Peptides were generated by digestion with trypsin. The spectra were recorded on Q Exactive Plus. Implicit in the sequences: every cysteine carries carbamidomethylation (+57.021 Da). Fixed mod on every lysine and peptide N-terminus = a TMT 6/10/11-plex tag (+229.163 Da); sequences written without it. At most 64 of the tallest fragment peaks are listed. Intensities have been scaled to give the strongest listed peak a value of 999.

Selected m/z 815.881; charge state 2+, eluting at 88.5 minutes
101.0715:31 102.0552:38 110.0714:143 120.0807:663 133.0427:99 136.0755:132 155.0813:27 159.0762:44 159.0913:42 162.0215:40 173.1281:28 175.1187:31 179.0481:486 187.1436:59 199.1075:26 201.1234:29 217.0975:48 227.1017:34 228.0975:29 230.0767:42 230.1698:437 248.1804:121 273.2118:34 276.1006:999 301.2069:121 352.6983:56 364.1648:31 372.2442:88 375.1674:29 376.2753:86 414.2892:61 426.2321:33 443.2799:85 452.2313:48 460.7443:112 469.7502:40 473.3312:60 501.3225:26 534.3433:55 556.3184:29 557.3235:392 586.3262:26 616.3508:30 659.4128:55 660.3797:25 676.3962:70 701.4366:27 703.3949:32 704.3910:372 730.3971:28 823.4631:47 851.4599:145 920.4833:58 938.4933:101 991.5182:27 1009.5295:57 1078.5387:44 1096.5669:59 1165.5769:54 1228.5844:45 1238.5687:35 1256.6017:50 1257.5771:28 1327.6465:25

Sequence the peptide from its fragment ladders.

The neutral mass is 1629.747 Da for the 2+ precursor at m/z 815.881.

Take water plus a proton (19.018) as the start and read the y series from the C-terminus:
y1 179.0481: +160.0303 = C(+57.02)
y2 276.1006: +97.0525 = P
y3 375.1674: +99.0668 = V
Difference between MH+ and the last y ion: 1255.59 = a gap (residues unknown)

Here is the b series, read from the N-terminus and starting from a proton (1.007):
b1 301.2069: +300.1996 = A with the terminal +229.16
b2 372.2442: +71.0373 = A
b3 443.2799: +71.0357 = A
b4 557.3235: +114.0436 = N
b5 704.3910: +147.0675 = F
b6 851.4599: +147.0689 = F
b7 938.4933: +87.0334 = S
b8 1009.5295: +71.0362 = A
b9 1096.5669: +87.0374 = S
b10 1256.6017: +160.0348 = C(+57.02)
Mass difference, last b ion to MH+ minus H2O: 356.14 = a gap (residues unknown)

Peptide match AAANFFSASCVPC; calc. mass 1629.748 Da.

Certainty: 0.99
Ions assigned: y1+ at 179.0481, y2+ at 276.1006, y3+ at 375.1674, b1+ at 301.2069, b2+ at 372.2442, b3+ at 443.2799, b4+ at 557.3235, b5+ at 704.3910, b6+ at 851.4599, b7+ at 938.4933, b8+ at 1009.5295, b9+ at 1096.5669, b10+ at 1256.6017, b7-H2O+ at 920.4833, b8-H2O+ at 991.5182, a1+ at 273.2118, a5+ at 676.3962, a6+ at 823.4631, internal-SA at 159.0762, F immonium at 120.0807, C(cam) immonium at 133.0427, whole tag at 230.1698